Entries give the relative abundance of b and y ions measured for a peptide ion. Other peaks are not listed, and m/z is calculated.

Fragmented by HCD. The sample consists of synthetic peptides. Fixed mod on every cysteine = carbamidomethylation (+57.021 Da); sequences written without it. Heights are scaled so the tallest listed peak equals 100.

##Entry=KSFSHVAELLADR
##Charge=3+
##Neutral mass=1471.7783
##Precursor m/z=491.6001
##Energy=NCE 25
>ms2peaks
175.1190 16 = y1
237.6372 5 = y4++
290.1459 8 = y2
294.1505 29 = b5++
294.1792 3 = y5++
343.6847 39 = b6++
361.1830 45 = y3
379.2032 38 = b7++
394.2191 2 = y7++
443.7245 47 = b8++
474.2671 61 = y4
500.2665 43 = b9++
512.2827 7 = y9++
555.7988 7 = y10++
556.8086 11 = b10++
587.2936 42 = b5
629.3329 17 = y11++
649.8406 5 = b12++
672.8489 85 = y12++
686.3621 7 = b6
716.3937 55 = y6
787.4308 100 = y7
999.5258 7 = b9
//

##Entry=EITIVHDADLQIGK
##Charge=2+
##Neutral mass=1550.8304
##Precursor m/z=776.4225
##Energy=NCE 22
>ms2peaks
147.1128 10 = y1
204.1343 44 = y2
243.1339 9 = b2
317.2183 28 = y3
344.1816 30 = b3
445.2769 11 = y4
457.2657 35 = b4
498.7591 14 = y9++
548.2933 14 = y10++
554.2877 1 = b10++
556.3341 26 = b5
558.3610 39 = y5
604.8353 24 = y11++
618.3170 10 = b11++
655.3591 84 = y12++
673.3879 6 = y6
674.8590 4 = b12++
693.3930 21 = b6
703.3698 3 = b13++
711.9012 14 = y13++
744.4250 16 = y7
808.4199 11 = b7
859.4520 36 = y8
879.4570 6 = b8
994.4840 28 = b9
996.5109 100 = y9
1095.5793 52 = y10
1107.5681 11 = b10
1208.6633 8 = y11
1235.6266 21 = b11
1309.7111 9 = y12
1348.7107 23 = b12
1405.7322 6 = b13
//

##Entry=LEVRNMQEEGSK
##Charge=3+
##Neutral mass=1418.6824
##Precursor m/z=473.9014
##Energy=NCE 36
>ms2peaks
147.1128 88 = y1
234.1448 48 = y2
243.1339 41 = b2
291.1663 86 = y3
420.2089 41 = y4
498.3035 10 = b4
539.7509 17 = y9++
549.2515 35 = y5
589.2852 100 = y10++
612.3464 27 = b5
653.8065 75 = y11++
677.3101 9 = y6
743.3868 15 = b6
808.3505 5 = y7
922.3935 9 = y8
//

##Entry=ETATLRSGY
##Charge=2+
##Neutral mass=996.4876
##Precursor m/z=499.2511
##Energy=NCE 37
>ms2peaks
182.0812 49 = y1
231.0975 14 = b2
239.1026 15 = y2
298.1635 1 = y5++
326.1347 8 = y3
348.6874 4 = y6++
482.2358 83 = y4
595.3198 100 = y5
672.3675 1 = b6
696.3675 97 = y6
767.4046 90 = y7
816.4210 1 = b8
868.4523 9 = y8
//

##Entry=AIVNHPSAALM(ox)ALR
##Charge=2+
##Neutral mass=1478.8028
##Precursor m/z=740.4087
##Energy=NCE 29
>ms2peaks
175.1190 7 = y1
185.1284 15 = b2
284.1969 8 = b3
359.2401 2 = y3
398.2398 7 = b4
473.2629 5 = y9++
506.2755 2 = y4
535.2987 52 = b5
541.7924 17 = y10++
561.2922 2 = b11++
598.8138 17 = y11++
619.3596 2 = y5
632.3515 2 = b6
648.3481 21 = y12++
690.3967 4 = y6
704.8901 3 = y13++
719.3835 2 = b7
761.4338 3 = y7
790.4206 2 = b8
848.4658 8 = y8
861.4577 2 = b9
945.5186 100 = y9
974.5418 2 = b10
1082.5775 9 = y10
1196.6205 6 = y11
1295.6888 2 = y12
1305.6984 1 = b13
//